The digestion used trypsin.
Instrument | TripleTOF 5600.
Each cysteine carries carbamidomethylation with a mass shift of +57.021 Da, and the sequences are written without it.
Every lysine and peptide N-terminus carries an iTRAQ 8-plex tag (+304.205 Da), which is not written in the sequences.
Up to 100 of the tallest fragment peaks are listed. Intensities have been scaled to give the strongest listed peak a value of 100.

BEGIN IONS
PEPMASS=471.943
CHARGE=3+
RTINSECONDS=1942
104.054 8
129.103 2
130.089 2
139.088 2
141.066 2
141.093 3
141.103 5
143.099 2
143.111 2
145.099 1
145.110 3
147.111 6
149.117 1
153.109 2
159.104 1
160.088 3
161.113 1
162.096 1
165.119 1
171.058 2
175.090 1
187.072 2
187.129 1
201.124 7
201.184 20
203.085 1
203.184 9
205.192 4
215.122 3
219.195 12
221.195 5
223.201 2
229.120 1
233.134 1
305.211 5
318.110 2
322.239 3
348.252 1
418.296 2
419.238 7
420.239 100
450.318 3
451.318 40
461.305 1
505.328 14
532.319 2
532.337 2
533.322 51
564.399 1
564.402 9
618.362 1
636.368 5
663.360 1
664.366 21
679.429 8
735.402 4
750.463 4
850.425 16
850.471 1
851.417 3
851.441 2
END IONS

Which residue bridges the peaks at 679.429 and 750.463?
The step is 71.034; alanine (A) has residue mass 71.037 and matches it.

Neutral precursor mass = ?
(m/z − 1.00728) × 3 = 1412.807 Da.

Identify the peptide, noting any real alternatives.
DLMADLK (confident)

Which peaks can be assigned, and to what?
y1	451.318
y2	564.402
y3	679.429
y4	750.463
b1	420.239
b2	533.322
b3	664.366
b4	735.402
b5	850.425
a2	505.328
a3	636.368
internal MA-CO	175.090
internal AD	187.072
internal DL-CO	201.124
internal MA	203.085
internal DL	229.120
internal MAD	318.110
immonium M	104.054
whole tag	305.211